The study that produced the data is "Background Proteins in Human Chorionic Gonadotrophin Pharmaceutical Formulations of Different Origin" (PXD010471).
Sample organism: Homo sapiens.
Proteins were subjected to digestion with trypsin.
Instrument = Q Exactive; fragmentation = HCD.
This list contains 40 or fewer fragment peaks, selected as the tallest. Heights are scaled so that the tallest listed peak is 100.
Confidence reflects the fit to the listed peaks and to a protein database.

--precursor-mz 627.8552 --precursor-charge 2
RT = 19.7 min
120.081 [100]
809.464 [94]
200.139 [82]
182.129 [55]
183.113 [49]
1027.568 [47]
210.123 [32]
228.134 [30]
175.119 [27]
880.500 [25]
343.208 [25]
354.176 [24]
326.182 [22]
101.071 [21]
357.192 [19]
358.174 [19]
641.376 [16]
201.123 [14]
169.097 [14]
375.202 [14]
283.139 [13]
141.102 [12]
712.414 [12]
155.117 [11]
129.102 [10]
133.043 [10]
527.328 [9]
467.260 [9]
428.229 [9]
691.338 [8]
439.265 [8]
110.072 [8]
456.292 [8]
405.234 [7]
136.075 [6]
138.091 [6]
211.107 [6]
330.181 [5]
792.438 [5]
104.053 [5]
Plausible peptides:
  QVFAPANALPAR (almost certain)
Formula: C57H91N17O15
Precursor mass error: +6.2 ppm
Matched intensity: 79%
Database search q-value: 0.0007
Source protein: Phosphoinositide-3-kinase-interacting protein 1 (PIK3IP1, Q96FE7)
Protein's organism: Homo sapiens
Residues whose order the peaks leave open: Q1-V2, P10-A11
Peak identities:
- 175.12: y1
- 343.21: y3
- 456.29: y4
- 527.33: y5
- 641.38: y6
- 712.41: y7
- 809.46: y8
- 405.23: y8++
- 880.50: y9
- 1027.57: y10
- 228.13: b2
- 375.20: b3
- 326.18: y3-NH3
- 439.27: y4-NH3
- 792.44: y8-NH3
- 210.12: b2-H2O
- 211.11: b2-NH3
- 357.19: b3-H2O
- 358.17: b3-NH3
- 428.23: b4-H2O
- 101.07: a1
- 200.14: a2
- 141.10: AP-CO internal
- 169.10: AP internal
- 283.14: PAN internal
- 354.18: APAN internal
- 467.26: PANAL internal
- 120.08: immonium F